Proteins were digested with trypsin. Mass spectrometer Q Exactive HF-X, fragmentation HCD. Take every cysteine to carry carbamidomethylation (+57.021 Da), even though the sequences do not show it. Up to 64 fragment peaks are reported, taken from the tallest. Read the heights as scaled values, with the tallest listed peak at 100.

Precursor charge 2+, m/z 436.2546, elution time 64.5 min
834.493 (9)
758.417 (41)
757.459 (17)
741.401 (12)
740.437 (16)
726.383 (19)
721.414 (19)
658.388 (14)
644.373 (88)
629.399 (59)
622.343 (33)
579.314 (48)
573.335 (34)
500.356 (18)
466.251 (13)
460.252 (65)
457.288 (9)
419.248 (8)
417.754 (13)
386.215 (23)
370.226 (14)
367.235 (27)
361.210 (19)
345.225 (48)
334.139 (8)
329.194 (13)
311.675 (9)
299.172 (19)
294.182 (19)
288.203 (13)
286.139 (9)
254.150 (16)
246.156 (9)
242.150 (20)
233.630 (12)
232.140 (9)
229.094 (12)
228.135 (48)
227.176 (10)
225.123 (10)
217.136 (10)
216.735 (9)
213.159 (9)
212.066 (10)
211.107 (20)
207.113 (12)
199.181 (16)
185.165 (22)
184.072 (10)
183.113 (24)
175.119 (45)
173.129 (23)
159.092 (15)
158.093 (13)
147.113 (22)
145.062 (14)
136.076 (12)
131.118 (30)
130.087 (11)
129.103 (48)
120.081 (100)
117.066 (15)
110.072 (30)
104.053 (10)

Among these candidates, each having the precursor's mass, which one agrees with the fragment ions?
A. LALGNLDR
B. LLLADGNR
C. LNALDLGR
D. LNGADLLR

It is C, LNALDLGR. The b and y ion matches total 2 for A, 3 for B, 9 for C and 6 for D.

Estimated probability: 0.99
Identified fragments: 644.373: y6; 460.252: y4; 228.135: b2; 345.225: y3; 175.119: y1; 758.417: y7; 573.335: y5; 211.107: b2-17; 299.172: b3; 158.093: y1-17; 232.140: y2; 286.139: internal-DLG